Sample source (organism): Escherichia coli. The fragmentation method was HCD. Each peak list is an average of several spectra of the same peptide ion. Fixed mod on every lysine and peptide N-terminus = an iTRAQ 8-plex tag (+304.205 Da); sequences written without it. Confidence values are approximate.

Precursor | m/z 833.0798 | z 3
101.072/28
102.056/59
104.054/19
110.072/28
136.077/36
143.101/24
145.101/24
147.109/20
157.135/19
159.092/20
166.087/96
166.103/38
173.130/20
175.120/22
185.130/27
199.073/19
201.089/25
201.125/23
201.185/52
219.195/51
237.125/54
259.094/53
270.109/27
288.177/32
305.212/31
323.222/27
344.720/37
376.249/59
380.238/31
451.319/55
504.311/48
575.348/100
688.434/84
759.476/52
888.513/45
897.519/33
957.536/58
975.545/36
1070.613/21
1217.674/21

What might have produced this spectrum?
AQALAESIEEQDDDTNLIAF (confidence 0.99)

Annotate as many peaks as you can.
575.35 → b3
166.09 → y1
688.43 → b4
376.25 → b1
102.06 → imm. E
957.54 → b7-H2O
237.13 → y2
259.09 → int. EE
759.48 → b5
504.31 → b2
888.51 → b6
975.55 → b7
305.21 → intact tag
101.07 → imm. Q
185.13 → int. AL
201.09 → int. AE
201.13 → int. SI
1217.67 → b9
1070.61 → b8-H2O
173.13 → int. SI-CO
157.14 → int. AL-CO

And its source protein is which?
RNA polymerase-associated protein RapA (rapA, P60240), residues 699 to 718.

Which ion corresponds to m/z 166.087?
At m/z 166.087 the ion is y1, which denotes the last residue (F), charge 1+.

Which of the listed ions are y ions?
y1 and y2.